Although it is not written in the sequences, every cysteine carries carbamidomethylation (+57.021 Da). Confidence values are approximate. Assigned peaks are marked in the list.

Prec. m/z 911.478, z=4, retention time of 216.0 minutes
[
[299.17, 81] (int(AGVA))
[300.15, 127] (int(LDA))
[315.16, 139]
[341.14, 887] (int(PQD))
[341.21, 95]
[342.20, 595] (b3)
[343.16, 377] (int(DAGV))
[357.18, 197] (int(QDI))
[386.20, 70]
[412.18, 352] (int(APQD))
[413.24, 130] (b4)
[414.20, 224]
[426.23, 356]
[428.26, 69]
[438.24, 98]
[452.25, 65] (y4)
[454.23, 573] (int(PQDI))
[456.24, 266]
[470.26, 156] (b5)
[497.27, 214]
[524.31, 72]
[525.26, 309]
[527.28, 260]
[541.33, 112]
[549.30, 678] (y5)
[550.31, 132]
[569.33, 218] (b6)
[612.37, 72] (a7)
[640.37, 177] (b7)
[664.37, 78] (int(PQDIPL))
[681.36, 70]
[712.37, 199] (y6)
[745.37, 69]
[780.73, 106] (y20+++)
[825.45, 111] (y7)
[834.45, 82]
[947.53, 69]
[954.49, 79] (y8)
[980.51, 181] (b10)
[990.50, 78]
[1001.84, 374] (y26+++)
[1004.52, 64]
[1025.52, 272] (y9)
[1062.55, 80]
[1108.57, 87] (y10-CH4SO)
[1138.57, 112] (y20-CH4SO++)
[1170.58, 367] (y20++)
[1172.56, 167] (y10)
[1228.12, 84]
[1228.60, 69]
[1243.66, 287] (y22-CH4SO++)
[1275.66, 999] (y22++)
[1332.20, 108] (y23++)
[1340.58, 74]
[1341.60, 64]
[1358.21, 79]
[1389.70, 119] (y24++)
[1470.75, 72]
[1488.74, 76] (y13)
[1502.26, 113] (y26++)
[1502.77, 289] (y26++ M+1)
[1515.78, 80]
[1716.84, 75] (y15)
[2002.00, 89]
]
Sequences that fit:
  LLDAGVAPQDIPLPHEFILDTSKM[Oxidation]AELYPSFAK | near certain, 99%
Modifications: oxidation on M24 | Backbone bonds with an ion: 18 of 32 | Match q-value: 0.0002

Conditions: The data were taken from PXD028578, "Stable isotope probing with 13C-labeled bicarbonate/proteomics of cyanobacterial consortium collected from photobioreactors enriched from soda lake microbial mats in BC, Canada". Sample organism: Phormidium sp. OSCR. The digesting enzyme was trypsin. Data were collected with HCD fragmentation on Q Exactive.